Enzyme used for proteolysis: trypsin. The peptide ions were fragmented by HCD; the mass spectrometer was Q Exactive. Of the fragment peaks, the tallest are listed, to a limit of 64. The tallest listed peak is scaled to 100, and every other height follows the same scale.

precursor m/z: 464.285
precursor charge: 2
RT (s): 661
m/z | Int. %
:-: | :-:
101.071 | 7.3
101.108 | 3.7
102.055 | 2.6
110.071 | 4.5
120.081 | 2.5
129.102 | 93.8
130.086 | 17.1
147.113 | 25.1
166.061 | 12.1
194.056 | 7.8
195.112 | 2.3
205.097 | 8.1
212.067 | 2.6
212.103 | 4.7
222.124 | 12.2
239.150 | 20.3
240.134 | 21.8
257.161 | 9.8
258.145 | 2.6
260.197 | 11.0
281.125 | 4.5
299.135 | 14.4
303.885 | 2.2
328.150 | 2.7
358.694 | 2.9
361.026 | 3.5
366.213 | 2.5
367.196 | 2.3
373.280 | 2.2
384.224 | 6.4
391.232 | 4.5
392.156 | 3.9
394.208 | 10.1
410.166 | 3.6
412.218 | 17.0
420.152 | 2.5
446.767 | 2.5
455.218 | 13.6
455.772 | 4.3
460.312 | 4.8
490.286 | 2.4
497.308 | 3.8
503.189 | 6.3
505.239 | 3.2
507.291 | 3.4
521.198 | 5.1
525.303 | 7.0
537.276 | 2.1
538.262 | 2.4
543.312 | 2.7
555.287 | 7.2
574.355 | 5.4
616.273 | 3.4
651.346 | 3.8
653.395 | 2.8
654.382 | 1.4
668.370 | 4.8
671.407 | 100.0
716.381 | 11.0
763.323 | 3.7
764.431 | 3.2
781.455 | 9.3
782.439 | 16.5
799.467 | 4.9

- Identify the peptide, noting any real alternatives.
  KQPNSILK (99%)

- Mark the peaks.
  y1+ at 147.113; y2+ at 260.197; y3+ at 373.280; y4+ at 460.312; y5+ at 574.355; y6+ at 671.407; y7+ at 799.467; b2+ at 257.161; b5+ at 555.287; b6+ at 668.370; b7+ at 781.455; b7++ at 391.232; y1-H2O+ at 129.102; y1-NH3+ at 130.086; y6-H2O+ at 653.395; y6-NH3+ at 654.382; y7-NH3+ at 782.439; b2-H2O+ at 239.150; b2-NH3+ at 240.134; b5-H2O+ at 537.276; b5-NH3+ at 538.262; b6-NH3+ at 651.346; b7-NH3+ at 764.431; a1+ at 101.108; p-NH3++ at 455.772; int PN at 212.103; int PNS-H2O at 281.125; int PNS at 299.135; int PNSI at 412.218; int PNSIL at 525.303; Imm-Q at 101.071

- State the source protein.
  Leiomodin-2 (LMOD2, Q6P5Q4), residues 487 to 494.